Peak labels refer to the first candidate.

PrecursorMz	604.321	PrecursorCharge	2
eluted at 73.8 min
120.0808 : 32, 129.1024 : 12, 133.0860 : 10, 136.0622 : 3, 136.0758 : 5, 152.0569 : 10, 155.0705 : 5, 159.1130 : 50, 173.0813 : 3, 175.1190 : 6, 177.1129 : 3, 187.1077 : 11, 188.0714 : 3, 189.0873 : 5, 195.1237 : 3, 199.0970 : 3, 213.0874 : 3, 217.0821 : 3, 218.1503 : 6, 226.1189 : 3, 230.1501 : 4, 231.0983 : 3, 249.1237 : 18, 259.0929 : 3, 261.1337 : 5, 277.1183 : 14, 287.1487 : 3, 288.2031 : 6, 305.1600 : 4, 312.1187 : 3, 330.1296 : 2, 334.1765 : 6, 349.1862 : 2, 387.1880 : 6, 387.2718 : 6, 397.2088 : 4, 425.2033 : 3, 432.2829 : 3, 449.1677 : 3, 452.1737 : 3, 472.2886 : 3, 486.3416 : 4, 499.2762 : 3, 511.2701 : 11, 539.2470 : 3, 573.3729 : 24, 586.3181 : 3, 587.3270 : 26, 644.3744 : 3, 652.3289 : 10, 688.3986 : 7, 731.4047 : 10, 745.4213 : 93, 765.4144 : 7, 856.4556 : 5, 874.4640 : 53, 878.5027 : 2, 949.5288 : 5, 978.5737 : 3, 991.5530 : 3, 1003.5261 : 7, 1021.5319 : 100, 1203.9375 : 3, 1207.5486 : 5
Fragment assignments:
175.1190: y(1)
288.2031: y(2)
387.2718: y(3)
486.3416: y(4)
573.3729: y(5)
688.3986: y(6)
745.4213: y(7)
874.4640: y(8)
1021.5319: y(9)
511.2701: y(9)++
187.1077: b(2)
334.1765: b(3)
856.4556: y(8)-H2O
1003.5261: y(9)-H2O
159.1130: a(2)
249.1237: int(FE-CO)
277.1183: int(FE)
449.1677: int(FEGD)
120.0808: immonium F
Candidate: SVFEGDSVVLR, 99%
Molecular formula: C53H86N14O18; Theoretical neutral mass: 1206.6245 Da; Explained intensity: 68%; Backbone bonds with an ion: 9 of 10; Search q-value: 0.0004; Protein's organism: Homo sapiens; Order not shown by the fragments: S1-V2
Likely also present: EEALILDNKY, 2+, precursor 604.31. Ions: b(2) 259.0929, b(3) 330.1296, y(4) 539.2470, y(5) 652.3289, y(6) 765.4144, y(7) 878.5027

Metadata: The sample comes from Homo sapiens. Conditions of this sample: material: primary tumor tissue (colon); clinical group: colorectal adenocarcinoma; extract: HLA class I peptides (W6/32 immunoprecipitation). Peptides analyzed as is, no protease digest. Which instrument? Orbitrap Ascend.